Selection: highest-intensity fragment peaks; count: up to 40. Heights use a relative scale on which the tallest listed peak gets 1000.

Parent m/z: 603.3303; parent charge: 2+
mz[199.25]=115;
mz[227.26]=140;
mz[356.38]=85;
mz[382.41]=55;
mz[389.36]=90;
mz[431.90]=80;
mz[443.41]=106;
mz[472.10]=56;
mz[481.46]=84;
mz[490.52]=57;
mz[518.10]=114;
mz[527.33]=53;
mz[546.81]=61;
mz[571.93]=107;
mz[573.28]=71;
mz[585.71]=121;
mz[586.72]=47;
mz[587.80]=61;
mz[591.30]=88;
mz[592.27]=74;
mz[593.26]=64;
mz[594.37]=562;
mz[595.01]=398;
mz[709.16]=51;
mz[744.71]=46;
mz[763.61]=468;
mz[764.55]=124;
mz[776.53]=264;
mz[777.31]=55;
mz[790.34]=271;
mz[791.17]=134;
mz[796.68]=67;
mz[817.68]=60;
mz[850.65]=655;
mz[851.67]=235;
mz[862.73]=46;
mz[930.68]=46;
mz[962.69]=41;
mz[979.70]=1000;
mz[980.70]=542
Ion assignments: 199.25: a(2), 227.26: b(2), 356.38: b(3), 382.41: y(6)^2+, 389.36: y(3), 443.41: b(4), 481.46: y(8)-18^2+, 490.52: y(8)^2+, 594.37: precursor-18^2+, 763.61: y(6), 764.55: y(6) M+1, 817.68: b(7), 850.65: y(7), 851.67: y(7) M+1, 930.68: b(8), 962.69: y(8)-17, 979.70: y(8), 980.70: y(8) M+1
Likeliest peptide: LLESPNYITR
How sure: 0.99
Could also be: none
PTMs: none
Theoretical neutral mass: 1204.6452 Da
Matched intensity: 66%
Backbone bonds with an ion: 5 of 9
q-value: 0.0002
Residues whose order the peaks leave open: P5-Y7, T9-R10

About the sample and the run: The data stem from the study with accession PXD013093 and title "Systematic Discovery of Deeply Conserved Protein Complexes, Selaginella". Sample origin: Selaginella moellendorffii. Experimental condition: run type: fraction series; material: green tissue; extract: native protein extract, size exclusion chromatography; fraction: SEC fraction 20. Cleavage enzyme: trypsin. Mass spectrometer used: Orbitrap Fusion Lumos. MS2 resolution: low (0.5 m/z tolerance).